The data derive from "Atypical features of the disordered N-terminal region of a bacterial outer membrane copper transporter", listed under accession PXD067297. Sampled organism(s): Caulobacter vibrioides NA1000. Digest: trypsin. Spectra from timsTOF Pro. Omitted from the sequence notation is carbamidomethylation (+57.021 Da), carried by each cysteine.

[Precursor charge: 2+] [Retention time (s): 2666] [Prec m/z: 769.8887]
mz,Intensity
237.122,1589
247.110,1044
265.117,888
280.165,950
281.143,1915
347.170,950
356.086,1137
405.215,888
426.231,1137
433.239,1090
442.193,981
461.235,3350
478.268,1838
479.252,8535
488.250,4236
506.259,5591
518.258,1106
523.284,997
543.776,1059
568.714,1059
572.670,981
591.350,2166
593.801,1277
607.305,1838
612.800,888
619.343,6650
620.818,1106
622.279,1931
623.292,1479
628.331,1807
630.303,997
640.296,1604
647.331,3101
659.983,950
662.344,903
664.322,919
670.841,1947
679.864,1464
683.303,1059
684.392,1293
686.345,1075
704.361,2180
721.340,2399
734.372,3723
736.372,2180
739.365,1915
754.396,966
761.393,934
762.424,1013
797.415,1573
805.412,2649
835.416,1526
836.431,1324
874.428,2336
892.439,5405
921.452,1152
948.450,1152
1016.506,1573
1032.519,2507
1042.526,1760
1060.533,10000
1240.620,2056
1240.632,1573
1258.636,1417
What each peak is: 479.252 y4, 647.331 y6, 704.361 y7, 805.412 y8, 265.117 b2, 506.259 b5, 619.343 b6, 734.372 b7, 835.416 b8, 892.439 b9, 1060.533 b11, 1258.636 b13, 461.235 y4-H2O, 686.345 y7-H2O, 247.110 b2-H2O, 488.250 b5-H2O, 874.428 b9-H2O, 1042.526 b11-H2O, 1240.620 b13-H2O, 237.122 a2, 478.268 a5, 591.350 a6, 405.215 internal-YLGA
Assignment: TYLGAIDTGPAPTVY
ID confidence: 99%
Not ruled out: nothing close
Calculated monoisotopic mass: 1537.7664 Da; Precursor mass error: -2.3 ppm; Matched intensity: 57%; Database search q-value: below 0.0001; Order taken from the database: T1-Y2, L3-A5, P10-A11, P12-T13, V14-Y15